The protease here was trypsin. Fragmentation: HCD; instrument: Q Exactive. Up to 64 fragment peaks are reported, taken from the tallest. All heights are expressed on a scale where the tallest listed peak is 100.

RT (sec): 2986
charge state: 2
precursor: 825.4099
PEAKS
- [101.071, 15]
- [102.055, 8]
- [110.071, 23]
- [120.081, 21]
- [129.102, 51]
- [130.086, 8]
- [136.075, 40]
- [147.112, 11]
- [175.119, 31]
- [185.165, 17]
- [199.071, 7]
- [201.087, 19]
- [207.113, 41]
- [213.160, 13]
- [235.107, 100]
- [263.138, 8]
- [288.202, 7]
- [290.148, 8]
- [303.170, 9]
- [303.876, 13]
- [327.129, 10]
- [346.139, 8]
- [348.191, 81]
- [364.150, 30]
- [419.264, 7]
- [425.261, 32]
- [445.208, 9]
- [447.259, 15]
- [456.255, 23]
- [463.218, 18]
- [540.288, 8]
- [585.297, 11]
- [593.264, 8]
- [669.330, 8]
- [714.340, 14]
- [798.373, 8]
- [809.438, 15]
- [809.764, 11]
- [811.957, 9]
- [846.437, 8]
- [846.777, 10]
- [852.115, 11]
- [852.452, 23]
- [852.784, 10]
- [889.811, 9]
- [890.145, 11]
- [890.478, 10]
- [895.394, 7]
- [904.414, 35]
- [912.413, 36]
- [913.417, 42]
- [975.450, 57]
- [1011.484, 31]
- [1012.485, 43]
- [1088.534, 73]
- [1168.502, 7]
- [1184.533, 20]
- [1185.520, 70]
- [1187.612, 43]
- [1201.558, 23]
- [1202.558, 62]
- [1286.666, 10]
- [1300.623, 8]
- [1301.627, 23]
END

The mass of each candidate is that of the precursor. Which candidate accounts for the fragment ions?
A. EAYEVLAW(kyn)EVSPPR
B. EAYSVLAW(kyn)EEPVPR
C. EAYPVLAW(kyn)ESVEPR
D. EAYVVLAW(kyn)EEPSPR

(D)

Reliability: 0.90
Identified fragments: 102.055 a1, 136.075 imm. Y, 175.119 y1, 201.087 b2, 346.139 b3-18, 364.150 b3, 445.208 b4-18, 456.255 y4, 463.218 b4, 585.297 y5, 714.340 y6, 904.414 y7, 975.450 y8, 1088.534 y9, 1187.612 y10, 1286.666 y11